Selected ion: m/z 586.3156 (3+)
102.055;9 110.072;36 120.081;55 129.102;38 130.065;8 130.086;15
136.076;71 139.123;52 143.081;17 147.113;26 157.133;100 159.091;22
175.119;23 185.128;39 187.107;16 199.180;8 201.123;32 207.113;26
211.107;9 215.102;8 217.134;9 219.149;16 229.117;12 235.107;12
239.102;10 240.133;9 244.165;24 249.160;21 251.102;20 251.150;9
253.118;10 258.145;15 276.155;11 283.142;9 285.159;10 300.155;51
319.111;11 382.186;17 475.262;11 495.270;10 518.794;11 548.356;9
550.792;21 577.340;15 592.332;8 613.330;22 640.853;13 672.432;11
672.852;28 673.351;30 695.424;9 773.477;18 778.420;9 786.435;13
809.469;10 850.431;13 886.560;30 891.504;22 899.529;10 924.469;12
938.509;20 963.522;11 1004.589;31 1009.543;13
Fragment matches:
147.113,y1
276.155,y2
850.431,y8
963.522,y9
550.792,y10 2+
672.852,y12 2+
185.128,b2
300.155,b3
129.102,y1-H2O
130.086,y1-NH3
258.145,y2-H2O
673.351,y7-CH4SO
786.435,y8-CH4SO
518.794,y10-CH4SO 2+
640.853,y12-CH4SO 2+
157.133,a2
382.186,internal PFH
495.270,internal IPFH
102.055,Imm-E
110.072,Imm-H
120.081,Imm-F
Candidate peptides:
#1 ALDIPFHLLM[Oxidation]GSAVEK, near certain
Modifications: oxidation on M10
Calculated mass: 1755.9229 Da
Explained intensity: 43%
Neutral mass: 1755.925 Da
Residues the ladder does not order: A1-L2, P5-F6, L9-V14

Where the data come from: The sample was taken from Drosophila melanogaster. Protease for the digest: trypsin. Fragment spectra were generated by HCD and measured on Q Exactive.